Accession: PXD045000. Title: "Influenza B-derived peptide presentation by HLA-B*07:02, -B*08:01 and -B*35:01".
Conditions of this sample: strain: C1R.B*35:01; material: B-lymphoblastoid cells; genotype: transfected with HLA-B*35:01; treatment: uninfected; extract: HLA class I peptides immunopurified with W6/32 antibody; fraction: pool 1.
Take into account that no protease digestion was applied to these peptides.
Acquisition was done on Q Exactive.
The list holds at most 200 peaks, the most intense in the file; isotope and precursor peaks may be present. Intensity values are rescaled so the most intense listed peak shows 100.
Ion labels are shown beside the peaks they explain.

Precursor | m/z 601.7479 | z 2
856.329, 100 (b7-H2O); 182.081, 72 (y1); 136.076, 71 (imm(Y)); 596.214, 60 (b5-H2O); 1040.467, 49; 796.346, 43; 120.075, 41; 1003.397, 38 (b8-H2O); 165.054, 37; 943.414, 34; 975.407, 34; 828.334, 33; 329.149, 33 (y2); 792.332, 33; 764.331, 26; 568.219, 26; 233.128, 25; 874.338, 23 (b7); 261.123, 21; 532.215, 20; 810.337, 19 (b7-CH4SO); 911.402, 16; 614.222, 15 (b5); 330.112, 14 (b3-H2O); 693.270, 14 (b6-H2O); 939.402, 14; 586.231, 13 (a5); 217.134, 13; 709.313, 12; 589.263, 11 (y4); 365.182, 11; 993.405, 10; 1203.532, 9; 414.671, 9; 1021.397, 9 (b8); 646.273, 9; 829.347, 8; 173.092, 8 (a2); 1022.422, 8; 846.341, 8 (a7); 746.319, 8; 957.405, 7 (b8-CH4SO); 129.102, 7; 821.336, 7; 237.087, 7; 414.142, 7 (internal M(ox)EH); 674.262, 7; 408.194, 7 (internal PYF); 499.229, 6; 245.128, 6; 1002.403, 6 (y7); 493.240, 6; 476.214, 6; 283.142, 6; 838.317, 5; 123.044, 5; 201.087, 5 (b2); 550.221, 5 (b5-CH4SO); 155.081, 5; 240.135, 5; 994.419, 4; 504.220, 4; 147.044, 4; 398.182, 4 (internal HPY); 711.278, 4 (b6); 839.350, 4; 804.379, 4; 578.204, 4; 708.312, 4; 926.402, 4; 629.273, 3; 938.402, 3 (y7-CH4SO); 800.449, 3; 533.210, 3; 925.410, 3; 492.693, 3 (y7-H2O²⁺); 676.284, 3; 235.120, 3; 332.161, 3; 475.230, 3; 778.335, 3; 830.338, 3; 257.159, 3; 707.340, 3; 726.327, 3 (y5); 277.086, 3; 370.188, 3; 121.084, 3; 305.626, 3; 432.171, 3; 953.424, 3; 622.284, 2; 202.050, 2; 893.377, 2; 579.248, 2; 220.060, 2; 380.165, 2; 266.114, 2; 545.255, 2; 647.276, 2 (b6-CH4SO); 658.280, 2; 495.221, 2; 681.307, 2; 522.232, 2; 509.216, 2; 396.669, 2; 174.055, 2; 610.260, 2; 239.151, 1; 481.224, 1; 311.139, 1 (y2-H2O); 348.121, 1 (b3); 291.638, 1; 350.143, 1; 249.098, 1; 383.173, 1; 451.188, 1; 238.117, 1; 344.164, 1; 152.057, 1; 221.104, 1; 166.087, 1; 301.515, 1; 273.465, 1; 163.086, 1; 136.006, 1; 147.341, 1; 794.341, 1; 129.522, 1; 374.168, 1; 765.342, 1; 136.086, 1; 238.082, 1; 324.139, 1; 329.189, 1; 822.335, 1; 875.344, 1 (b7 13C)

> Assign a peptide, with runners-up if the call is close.
1. EAM(ox)EHPYFY (99%)

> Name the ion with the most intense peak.
Peak at m/z 856.329, assigned b7-H2O: the first 7 residues (EAMEHPY), charge 1+ after loss of water.

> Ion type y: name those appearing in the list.
y1, y2, y4, y5 and y7.

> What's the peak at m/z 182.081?
At m/z 182.081: y1, corresponding to the last residue (Y), charge 1+.

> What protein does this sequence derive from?
Casein kinase II subunit alpha (CSNK2A1, P68400), residues 317 to 325; number of other genes with the same peptide: 2.